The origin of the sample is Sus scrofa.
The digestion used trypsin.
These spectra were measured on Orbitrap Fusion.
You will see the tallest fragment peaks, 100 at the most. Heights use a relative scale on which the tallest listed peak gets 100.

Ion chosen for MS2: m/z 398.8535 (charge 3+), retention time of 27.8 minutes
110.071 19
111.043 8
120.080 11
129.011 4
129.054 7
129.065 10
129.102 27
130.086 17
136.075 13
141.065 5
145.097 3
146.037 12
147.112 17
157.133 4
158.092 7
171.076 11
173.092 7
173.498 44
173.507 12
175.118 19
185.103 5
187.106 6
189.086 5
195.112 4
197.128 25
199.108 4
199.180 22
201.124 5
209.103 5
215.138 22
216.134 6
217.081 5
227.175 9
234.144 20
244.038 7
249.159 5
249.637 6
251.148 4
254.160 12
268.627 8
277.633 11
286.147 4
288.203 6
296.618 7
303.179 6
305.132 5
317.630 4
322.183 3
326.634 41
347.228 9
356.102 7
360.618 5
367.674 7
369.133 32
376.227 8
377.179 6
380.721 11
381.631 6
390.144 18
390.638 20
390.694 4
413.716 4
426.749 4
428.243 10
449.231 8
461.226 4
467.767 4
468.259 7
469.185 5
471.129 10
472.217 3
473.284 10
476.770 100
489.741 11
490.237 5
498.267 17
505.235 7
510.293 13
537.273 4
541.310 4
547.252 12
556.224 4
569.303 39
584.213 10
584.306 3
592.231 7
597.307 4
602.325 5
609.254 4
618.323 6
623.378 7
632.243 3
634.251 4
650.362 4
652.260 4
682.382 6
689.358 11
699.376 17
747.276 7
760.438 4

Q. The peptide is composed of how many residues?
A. 10 residues long.

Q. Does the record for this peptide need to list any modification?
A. Yes, the peptide has carboxymethylation on C4.

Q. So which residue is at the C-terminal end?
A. Lysine (K)

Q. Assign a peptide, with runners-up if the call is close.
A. TDGC[Carboxymethyl]HIYLSK
Certainty: confident

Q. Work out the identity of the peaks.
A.
147.112 → y1
234.144 → y2
347.228 → y3
510.293 → y4
623.378 → y5
760.438 → y6
380.721 → y6 2+
461.226 → y7 2+
489.741 → y8 2+
547.252 → y9 2+
217.081 → b2
129.102 → y1-H2O
130.086 → y1-NH3
216.134 → y2-H2O
189.086 → a2
110.071 → immonium H
136.075 → immonium Y

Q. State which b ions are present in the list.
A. b2.

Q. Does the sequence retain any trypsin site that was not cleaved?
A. Zero.